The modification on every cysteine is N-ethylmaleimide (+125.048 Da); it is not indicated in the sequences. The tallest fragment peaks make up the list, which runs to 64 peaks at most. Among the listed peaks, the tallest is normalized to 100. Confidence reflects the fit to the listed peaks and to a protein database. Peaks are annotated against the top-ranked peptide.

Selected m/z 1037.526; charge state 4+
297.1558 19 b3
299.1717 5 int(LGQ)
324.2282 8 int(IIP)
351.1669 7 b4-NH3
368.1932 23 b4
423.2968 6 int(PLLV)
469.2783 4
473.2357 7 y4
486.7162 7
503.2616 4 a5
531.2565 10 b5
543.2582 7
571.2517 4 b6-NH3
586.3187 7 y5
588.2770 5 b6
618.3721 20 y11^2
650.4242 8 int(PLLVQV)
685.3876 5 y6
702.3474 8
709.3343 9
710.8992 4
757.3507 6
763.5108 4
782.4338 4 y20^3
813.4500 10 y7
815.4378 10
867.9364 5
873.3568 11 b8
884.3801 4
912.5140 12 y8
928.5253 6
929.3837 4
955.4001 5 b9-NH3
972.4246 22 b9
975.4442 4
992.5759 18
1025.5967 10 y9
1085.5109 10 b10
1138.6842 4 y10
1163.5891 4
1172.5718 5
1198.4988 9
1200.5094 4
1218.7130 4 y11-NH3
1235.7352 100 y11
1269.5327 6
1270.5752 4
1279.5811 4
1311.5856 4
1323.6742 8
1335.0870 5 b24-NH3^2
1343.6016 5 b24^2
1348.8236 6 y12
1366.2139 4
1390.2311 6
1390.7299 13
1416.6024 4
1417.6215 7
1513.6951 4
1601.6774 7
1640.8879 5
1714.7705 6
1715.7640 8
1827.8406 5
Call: (+26)-QAAAYGCGVLGQFAGEQFAHTCAQIIPLLVQVINDPK (85%)
Mods: an acetaldehyde adduct on the N-terminus
Monoisotopic mass: 4146.0707 Da
Share of listed intensity explained: 62%
Source protein: FI07923p (Karybeta3, Q9VN44)
Residues the ladder does not order: Q1-A3, C7-G8, G11-Q17, F18-Q24, N34-K37

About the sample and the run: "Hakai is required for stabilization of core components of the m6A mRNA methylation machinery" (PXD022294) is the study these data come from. The sample analysed here came from Drosophila melanogaster. Sample details: strain: S2R+; material: cells; genotype: control knockdown (lacZ dsRNA). Digestion was done with trypsin. Mass spectrometer Q Exactive Plus, fragmentation HCD.